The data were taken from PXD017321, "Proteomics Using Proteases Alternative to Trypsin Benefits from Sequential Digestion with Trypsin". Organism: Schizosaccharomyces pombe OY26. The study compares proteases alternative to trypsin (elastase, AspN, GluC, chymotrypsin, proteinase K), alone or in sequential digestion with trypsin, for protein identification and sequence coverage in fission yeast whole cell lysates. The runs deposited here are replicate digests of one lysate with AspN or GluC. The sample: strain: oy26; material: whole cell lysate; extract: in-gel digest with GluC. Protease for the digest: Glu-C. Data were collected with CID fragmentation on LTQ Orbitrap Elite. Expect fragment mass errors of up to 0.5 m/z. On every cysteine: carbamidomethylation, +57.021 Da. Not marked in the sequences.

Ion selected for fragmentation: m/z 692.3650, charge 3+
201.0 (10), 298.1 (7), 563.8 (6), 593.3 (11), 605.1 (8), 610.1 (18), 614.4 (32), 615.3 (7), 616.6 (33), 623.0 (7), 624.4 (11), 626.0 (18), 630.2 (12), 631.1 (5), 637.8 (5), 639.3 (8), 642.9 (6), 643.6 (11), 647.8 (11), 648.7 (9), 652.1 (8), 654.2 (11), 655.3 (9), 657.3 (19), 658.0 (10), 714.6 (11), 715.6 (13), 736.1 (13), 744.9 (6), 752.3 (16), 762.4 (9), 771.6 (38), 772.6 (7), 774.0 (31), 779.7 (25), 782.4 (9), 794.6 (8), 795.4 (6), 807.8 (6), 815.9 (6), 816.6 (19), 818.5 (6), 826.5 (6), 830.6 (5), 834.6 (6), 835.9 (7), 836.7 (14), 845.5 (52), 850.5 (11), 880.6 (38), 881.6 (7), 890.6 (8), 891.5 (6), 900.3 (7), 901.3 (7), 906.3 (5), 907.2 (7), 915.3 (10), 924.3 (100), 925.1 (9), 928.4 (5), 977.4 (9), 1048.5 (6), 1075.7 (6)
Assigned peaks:
| m/z | ion |
|---|---|
| 201.0 | a2 |
| 298.1 | b3-H2O |
| 563.8 | y14(3+) |
| 593.3 | y10(2+) or b11(2+) |
| 614.4 | y5 |
| 615.3 | y5 isotope |
| 616.6 | y16(3+) |
| 643.6 | b17(3+) |
| 654.2 | y17(3+) |
| 657.3 | y11(2+) |
| 762.4 | b7 |
| 771.6 | y13(2+) |
| 836.7 | b15(2+) |
| 880.6 | y15(2+) |
| 890.6 | y7 or b8 |
| 924.3 | y16(2+) |
| 977.4 | y8 |
| 1048.5 | y9 |
Hits:
  DLSAFIDKHASFEPIKKE, probability 99%
PTMs: none
Elemental formula: C95H147N23O29
Theoretical neutral mass: 2074.0735 Da
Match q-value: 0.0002
Protein's organism: Schizosaccharomyces pombe
Precursor neutral mass: 2074.073 Da